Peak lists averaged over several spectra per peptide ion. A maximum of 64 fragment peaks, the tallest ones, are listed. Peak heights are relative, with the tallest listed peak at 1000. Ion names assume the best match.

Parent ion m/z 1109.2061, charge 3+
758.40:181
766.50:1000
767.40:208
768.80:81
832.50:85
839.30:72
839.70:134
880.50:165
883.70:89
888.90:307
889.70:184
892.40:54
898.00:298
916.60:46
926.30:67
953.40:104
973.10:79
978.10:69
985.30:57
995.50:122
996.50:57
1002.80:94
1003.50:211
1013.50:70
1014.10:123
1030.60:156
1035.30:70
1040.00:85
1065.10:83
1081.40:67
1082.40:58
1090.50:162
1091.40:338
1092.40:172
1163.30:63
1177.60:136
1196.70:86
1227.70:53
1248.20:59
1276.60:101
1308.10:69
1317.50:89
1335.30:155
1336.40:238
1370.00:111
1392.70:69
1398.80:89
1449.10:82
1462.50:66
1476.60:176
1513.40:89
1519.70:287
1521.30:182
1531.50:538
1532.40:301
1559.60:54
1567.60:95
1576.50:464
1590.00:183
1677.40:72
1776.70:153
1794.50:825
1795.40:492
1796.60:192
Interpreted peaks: 758.40 (y6+), 1335.30 (y11+), 1531.50 (y13+ +PV), 766.50 (y13++), 1035.30 (y18++), 1091.40 (y19++ +I), 1370.00 (y25++), 898.00 (b17++), 1040.00 (b20++ +PVS), 1398.80 (b26++), 1519.70 (b28++ +EI), 1576.50 (b29++ +I), 1317.50 (y11-H2O+), 1013.50 (b10-NH3+), 839.30 (b16-H2O++), 888.90 (b17-H2O++), 1030.60 (b10+ or b20-H2O++), 1476.60 (y27++ or b14-NH3+), 1532.40 (y13+ isotope)
Plausible peptides:
#1 EMLNVVSSIGNIVHDSVPVSMDEDNNEIIR (99%)
PTMs: none | Formula: C139H229N39O51S2 | Calculated monoisotopic mass: 3324.5966 Da | Bonds covered: 10 of 29 | Source protein: Serine--tRNA ligase, cytoplasmic (SPAC29A4.15, O14018) | Position in protein: 100-129 | Species: Schizosaccharomyces pombe

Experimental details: Biological source: Schizosaccharomyces pombe. The data were collected using CID fragmentation. Fragment masses are of low resolution, good to about 0.5 m/z.